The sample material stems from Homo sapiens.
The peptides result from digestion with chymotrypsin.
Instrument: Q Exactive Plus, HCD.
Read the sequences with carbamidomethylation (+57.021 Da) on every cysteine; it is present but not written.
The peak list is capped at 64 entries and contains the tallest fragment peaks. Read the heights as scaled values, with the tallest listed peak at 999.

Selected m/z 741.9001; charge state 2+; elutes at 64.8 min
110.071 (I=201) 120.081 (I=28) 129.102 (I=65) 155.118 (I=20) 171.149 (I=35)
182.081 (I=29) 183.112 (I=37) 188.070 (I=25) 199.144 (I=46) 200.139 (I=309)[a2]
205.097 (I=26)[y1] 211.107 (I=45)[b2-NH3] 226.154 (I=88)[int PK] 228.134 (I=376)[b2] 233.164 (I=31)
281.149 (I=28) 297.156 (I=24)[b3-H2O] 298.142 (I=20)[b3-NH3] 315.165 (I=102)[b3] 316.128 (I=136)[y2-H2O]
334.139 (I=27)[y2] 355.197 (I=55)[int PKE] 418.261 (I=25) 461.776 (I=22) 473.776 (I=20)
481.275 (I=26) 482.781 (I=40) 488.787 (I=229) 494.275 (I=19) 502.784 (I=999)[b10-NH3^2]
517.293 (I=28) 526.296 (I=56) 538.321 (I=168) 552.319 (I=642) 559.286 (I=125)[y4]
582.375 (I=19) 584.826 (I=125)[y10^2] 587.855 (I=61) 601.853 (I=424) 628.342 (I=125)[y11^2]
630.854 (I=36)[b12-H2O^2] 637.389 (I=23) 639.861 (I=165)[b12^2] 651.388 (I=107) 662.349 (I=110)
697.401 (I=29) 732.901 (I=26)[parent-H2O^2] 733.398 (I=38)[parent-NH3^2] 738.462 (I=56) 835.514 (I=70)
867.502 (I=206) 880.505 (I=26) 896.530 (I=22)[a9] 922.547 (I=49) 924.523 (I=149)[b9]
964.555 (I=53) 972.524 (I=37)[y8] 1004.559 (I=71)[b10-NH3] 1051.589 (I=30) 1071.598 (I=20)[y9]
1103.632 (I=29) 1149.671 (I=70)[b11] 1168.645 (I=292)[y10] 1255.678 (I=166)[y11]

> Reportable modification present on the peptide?
None.

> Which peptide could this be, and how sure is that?
1. NLSPVGRVTPKEW (0.90)
Probably mixed in: LARQIGVEHVVVY [z=2] - 182.081: y1, 281.149: y2, 582.375: b5, 738.462: b7, 867.502: b8, 1103.632: b10